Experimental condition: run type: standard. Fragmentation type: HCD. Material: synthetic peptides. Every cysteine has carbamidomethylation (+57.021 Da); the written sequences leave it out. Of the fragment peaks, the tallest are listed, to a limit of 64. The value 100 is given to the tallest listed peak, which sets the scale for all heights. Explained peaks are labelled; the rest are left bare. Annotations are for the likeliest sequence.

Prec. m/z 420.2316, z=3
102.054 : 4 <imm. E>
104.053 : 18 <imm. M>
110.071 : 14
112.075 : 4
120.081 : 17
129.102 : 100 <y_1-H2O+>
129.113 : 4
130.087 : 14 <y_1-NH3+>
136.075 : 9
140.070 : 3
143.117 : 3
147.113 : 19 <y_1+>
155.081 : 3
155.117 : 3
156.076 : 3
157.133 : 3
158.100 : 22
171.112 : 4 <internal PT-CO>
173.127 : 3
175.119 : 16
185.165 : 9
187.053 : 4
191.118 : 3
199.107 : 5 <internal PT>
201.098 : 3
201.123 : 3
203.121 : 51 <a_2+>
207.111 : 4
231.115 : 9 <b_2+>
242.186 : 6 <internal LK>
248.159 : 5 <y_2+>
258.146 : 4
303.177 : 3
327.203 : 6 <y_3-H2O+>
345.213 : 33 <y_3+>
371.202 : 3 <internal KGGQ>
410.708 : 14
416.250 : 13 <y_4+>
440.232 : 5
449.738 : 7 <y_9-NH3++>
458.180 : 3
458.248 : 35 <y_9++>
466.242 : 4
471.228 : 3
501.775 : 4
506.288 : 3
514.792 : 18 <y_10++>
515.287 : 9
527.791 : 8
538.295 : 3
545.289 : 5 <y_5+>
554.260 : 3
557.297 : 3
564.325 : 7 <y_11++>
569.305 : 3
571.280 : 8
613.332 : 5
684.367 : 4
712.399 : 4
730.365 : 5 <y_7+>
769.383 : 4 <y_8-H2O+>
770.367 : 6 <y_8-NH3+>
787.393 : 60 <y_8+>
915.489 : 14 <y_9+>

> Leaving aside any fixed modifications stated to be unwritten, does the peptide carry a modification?
No modifications to list.

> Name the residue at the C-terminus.
K = lysine.

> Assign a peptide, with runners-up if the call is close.
MVLKGGQEAPTK
Chance of being right: 0.99
Competing matches: n/a